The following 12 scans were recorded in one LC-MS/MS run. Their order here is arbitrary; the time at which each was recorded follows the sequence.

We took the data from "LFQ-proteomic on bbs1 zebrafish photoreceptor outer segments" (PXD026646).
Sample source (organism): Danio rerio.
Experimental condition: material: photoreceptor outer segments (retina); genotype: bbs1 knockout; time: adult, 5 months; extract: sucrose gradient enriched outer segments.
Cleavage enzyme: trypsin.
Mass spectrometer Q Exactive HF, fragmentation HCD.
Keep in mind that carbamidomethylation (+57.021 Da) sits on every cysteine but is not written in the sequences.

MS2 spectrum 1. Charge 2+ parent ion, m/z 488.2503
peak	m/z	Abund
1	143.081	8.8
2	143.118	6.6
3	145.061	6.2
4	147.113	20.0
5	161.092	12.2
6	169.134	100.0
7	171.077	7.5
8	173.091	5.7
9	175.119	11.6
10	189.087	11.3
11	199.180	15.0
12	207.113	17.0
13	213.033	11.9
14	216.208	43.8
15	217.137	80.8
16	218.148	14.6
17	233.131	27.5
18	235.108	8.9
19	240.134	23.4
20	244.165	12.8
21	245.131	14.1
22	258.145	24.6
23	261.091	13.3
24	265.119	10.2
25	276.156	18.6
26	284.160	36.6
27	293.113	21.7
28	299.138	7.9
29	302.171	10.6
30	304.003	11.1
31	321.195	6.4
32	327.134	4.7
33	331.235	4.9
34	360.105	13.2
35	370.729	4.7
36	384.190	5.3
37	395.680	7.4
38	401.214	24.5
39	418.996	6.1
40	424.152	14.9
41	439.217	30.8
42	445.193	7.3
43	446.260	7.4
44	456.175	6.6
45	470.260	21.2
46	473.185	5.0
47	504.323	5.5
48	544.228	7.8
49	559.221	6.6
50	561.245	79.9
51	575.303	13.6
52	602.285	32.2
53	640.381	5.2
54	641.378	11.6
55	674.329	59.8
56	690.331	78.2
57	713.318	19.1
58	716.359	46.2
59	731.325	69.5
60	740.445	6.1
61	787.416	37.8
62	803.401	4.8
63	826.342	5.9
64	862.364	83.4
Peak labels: 161.09: a2, 171.08: b2-H2O, 175.12: y1, 189.09: b2, 284.16: b3-H2O, 302.17: b3, 384.19: y3-NH3, 401.21: y3, 561.25: y4, 674.33: y5, 787.42: y6
What it could be:
* STLICPER (prob. 99%)
RT (min): 33.8

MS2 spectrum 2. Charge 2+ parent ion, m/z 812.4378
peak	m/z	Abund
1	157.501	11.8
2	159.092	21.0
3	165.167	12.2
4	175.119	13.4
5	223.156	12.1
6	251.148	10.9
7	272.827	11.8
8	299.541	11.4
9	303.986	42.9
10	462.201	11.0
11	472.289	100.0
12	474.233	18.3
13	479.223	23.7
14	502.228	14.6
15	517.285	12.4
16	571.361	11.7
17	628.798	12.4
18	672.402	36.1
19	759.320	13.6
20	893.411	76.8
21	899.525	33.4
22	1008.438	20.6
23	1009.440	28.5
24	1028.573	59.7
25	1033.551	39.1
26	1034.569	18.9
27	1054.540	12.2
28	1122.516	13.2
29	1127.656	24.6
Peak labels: 175.12: y1, 472.29: y4, 479.22: b5-H2O, 571.36: y5, 672.40: y6, 899.53: y8, 1028.57: y9, 1127.66: y10
What it could be:
* ENGPVVENITVPLSR (prob. 99%)
RT (min): 72.6

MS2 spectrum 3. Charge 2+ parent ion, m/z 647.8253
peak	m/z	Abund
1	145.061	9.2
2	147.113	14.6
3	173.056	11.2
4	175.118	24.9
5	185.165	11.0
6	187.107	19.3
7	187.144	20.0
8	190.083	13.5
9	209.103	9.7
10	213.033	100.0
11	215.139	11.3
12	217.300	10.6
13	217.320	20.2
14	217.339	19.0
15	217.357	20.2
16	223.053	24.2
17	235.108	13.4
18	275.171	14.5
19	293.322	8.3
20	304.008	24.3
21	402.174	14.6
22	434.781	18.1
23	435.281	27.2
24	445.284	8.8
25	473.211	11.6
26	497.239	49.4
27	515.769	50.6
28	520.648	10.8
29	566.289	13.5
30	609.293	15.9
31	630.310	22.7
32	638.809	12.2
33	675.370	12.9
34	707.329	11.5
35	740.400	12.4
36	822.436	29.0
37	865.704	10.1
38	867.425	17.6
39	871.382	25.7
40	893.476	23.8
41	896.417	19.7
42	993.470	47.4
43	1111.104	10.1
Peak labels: 147.11: y1, 275.17: y2, 402.17: b3, 473.21: b4, 515.77: y9^2, 566.29: y10^2, 638.81: p-H2O^2, 675.37: y6, 822.44: y7, 893.48: y8
What it could be:
* YTHAFSEALQK (prob. 99%)
RT (min): 35.0

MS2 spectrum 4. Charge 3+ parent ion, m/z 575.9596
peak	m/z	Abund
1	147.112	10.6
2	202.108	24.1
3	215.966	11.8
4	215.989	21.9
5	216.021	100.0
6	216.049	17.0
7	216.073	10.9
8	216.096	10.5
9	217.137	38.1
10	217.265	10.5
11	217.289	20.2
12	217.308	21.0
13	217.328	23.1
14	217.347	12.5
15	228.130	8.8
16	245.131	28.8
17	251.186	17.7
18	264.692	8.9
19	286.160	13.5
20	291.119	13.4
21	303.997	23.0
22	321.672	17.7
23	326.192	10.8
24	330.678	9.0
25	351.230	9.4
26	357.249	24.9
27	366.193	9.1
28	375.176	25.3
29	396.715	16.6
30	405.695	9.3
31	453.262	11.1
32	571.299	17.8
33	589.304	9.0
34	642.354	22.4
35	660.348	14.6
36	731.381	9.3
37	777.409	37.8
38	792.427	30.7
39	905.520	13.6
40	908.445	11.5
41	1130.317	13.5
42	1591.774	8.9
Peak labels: 147.11: y1, 202.11: b4^2, 228.13: y4-NH3^2, 321.67: b7-H2O^2, 330.68: b7^2, 357.25: y3, 366.19: b8^2, 571.30: b6-H2O, 589.30: b6, 660.35: b7, 731.38: b8, 777.41: y7, 908.45: y8
What it could be:
* HAPPVSAASMSAFDPLK (prob. 99%)
RT (min): 75.7

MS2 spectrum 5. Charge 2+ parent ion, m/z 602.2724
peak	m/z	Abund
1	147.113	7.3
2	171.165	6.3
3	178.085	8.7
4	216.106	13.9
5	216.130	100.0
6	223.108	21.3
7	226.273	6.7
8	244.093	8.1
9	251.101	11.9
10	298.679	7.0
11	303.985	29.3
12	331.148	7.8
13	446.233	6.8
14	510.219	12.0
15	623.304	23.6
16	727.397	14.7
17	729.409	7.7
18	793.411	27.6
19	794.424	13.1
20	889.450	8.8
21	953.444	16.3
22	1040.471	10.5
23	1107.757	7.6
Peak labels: 147.11: y1, 223.11: a2, 251.10: b2, 510.22: y4, 623.30: y5, 729.41: y7-CH4SO, 793.41: y7, 953.44: y8, 1040.47: y9
What it could be:
* YSCGLLDM(+15.99)TK (prob. 99%)
RT (min): 43.8

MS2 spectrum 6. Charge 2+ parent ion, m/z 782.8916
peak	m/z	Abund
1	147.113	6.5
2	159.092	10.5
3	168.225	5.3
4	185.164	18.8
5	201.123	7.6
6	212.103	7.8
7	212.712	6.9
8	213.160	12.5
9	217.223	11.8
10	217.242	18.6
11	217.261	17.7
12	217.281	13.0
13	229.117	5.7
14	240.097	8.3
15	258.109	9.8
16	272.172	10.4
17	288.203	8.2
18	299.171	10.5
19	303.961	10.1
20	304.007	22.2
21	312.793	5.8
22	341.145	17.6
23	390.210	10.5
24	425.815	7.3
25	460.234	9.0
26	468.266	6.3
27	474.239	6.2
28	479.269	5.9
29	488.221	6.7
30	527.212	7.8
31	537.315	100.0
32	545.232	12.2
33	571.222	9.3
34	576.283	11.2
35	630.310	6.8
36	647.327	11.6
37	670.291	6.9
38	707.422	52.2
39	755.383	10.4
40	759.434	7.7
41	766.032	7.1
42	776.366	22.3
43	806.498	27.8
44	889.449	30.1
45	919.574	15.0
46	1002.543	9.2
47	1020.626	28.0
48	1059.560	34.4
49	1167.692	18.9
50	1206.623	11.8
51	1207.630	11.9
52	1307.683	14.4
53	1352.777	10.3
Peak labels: 159.09: imm W, 240.10: b2-H2O, 258.11: b2, 341.15: b3-H2O, 390.21: y3, 488.22: b4-H2O, 545.23: b5-H2O, 576.28: y4, 630.31: y5-NH3, 647.33: y5, 776.37: y6, 889.45: y7, 1002.54: y8, 1059.56: y9, 1206.62: y10, 1207.63: y10 iso1, 1307.68: y11
What it could be:
* EQTFGLLEAWSQR (prob. 99%)
RT (min): 95.7

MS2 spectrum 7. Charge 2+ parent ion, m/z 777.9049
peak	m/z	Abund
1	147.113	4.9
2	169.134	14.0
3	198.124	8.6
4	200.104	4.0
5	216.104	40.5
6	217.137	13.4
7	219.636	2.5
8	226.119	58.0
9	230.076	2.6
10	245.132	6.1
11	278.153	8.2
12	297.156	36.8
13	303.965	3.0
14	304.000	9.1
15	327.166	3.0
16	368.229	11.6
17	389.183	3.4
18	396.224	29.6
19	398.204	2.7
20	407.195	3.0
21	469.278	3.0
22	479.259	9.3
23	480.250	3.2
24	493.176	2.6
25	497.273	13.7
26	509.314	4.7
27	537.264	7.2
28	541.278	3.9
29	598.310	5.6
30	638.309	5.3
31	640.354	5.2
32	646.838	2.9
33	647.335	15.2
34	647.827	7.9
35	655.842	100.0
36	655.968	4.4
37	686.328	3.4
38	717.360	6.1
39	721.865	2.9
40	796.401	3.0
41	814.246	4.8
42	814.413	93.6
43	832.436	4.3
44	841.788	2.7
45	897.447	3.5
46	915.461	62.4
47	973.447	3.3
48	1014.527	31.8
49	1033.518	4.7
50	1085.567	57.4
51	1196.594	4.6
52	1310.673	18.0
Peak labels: 147.11: y1, 198.12: internal PQ-CO, 200.10: internal QA, 217.14: a2, 226.12: internal PQ, 245.13: b2, 278.15: y2, 297.16: internal PQA, 389.18: y3-H2O, 396.22: internal PQAV, 407.20: y3, 497.27: internal PQAVT, 537.26: internal PGGPVE, 541.28: b5, 598.31: y12-H2O^2, 640.35: b6, 646.84: y13-H2O^2, 647.34: y13-NH3^2, 655.84: y13^2, 717.36: y7, 796.40: y8-H2O, 814.41: y8, 897.45: y9-H2O, 915.46: y9, 1014.53: y10, 1085.57: y11, 1196.59: y12-NH3, 1310.67: y13
What it could be:
* LMPQAVTPGGPVEMK (prob. 99%)
RT (min): 61.2

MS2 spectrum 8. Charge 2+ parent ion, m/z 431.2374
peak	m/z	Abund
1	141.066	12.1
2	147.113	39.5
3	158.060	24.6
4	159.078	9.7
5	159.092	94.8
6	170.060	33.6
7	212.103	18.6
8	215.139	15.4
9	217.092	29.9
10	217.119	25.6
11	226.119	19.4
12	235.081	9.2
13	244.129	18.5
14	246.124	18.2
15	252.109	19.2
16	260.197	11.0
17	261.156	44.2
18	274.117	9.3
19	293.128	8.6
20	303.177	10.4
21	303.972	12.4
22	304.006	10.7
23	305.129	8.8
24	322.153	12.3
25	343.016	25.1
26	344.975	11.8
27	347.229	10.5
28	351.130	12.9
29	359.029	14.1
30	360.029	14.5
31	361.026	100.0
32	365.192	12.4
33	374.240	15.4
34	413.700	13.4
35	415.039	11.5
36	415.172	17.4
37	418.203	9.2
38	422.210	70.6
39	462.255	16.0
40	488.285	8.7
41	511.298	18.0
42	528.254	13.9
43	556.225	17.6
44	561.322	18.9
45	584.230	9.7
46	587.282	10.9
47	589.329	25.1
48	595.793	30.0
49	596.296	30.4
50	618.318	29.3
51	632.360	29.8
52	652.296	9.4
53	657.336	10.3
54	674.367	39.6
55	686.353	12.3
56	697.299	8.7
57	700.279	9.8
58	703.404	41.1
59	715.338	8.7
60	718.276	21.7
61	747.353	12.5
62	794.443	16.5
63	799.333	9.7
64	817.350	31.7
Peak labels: 141.07: b2-H2O, 147.11: y1, 159.08: b2, 212.10: b3-H2O, 260.20: y2, 347.23: y3, 462.26: y4, 561.32: y5, 632.36: y6, 703.40: y7
What it could be:
* GTAAVDSLK (prob. 99%)
Apparently also in the isolation window: VGSDHGTYVINK (3+), giving 244.13: b3, 261.16: y2, 374.24: y3, 794.44: y7, 817.35: b8
RT (min): 26.3

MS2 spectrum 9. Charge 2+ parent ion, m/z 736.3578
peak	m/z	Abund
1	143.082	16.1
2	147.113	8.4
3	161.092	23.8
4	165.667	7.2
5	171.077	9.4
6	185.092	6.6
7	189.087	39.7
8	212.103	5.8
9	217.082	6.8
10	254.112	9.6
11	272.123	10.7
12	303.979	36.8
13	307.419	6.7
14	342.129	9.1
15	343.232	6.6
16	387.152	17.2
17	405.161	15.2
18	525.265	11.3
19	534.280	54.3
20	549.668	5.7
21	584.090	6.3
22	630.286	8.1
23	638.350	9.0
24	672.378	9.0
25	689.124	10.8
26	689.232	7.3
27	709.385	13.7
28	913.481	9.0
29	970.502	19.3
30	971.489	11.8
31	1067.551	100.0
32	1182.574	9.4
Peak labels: 147.11: y1, 161.09: a2, 171.08: b2-H2O, 189.09: b2, 212.10: internal PGG, 217.08: internal TD, 272.12: b3-H2O, 387.15: b4-H2O, 405.16: b4, 525.27: y4, 534.28: y10^2, 638.35: y5, 709.39: y6, 913.48: y8, 970.50: y9, 1067.55: y10, 1182.57: y11
What it could be:
* STTDPGGFALQSYK (prob. 99%)
RT (min): 56.8

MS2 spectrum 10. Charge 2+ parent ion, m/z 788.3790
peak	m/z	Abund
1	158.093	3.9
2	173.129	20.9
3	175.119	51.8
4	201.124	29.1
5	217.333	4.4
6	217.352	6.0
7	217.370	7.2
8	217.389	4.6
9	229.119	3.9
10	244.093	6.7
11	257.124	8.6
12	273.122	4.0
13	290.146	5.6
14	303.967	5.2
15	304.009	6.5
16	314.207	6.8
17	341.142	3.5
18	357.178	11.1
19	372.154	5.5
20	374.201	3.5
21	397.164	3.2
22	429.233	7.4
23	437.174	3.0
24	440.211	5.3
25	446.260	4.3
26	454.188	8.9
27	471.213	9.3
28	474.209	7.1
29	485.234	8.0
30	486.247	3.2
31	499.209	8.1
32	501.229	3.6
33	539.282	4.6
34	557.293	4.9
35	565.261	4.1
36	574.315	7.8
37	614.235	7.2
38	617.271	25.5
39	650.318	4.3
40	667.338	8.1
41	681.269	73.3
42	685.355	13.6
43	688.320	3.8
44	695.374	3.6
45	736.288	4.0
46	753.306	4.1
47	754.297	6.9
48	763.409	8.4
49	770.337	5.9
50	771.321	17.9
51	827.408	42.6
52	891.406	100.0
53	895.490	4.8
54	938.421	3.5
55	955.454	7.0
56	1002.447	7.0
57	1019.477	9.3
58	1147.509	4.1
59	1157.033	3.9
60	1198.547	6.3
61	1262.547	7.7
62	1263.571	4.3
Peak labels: 158.09: y1-NH3, 173.13: a2, 175.12: y1, 201.12: b2, 229.12: internal LD, 244.09: internal DQ, 257.12: internal QQ, 273.12: y2-NH3, 290.15: y2, 314.21: b3, 357.18: internal LDQ, 372.15: internal DQQ, 429.23: b4, 437.17: y3, 485.23: internal LDQQ, 501.23: y8-H2O^2, 539.28: b5-H2O, 557.29: b5, 565.26: y9-H2O^2, 617.27: y5-CH4SO, 667.34: b6-H2O, 681.27: y5, 685.36: b6, 688.32: y11^2, 827.41: y7-CH4SO, 891.41: y7, 895.49: b8, 1002.45: y8-NH3, 1019.48: y8, 1147.51: y9, 1198.55: y10-CH4SO, 1262.55: y10
What it could be:
* TVLDQQPIPM(+15.99)M(+15.99)DR (prob. 99%)
RT (min): 44.3

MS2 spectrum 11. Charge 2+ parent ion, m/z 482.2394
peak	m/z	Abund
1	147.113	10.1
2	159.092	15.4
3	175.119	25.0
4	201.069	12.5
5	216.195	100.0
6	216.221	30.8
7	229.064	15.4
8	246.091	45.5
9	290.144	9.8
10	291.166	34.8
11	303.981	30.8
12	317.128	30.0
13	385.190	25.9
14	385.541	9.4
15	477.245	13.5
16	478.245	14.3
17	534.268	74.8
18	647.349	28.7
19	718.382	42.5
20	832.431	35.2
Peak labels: 147.11: y1, 159.09: imm W, 229.06: b2-NH3, 246.09: b2, 291.17: y3, 317.13: b3, 477.25: y4, 534.27: y5, 647.35: y6, 718.38: y7, 832.43: y8
What it could be:
* MNAIGWSGK (prob. 99%)
RT (min): 44.2

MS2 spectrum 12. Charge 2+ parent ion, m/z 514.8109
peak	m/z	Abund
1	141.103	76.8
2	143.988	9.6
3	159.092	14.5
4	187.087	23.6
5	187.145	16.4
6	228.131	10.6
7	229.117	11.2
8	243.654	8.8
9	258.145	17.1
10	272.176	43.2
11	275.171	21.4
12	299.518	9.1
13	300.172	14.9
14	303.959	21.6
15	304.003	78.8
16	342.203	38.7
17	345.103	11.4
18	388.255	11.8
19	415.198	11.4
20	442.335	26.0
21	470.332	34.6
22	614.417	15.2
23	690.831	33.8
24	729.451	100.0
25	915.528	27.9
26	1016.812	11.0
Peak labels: 159.09: imm W, 258.15: y2-NH3, 272.18: a2, 275.17: y2, 300.17: b2, 342.20: internal DLL, 388.26: y3, 415.20: b3, 614.42: y5, 729.45: y6, 915.53: y7
What it could be:
* LWDLLLQK (prob. 99%)
RT (min): 92.5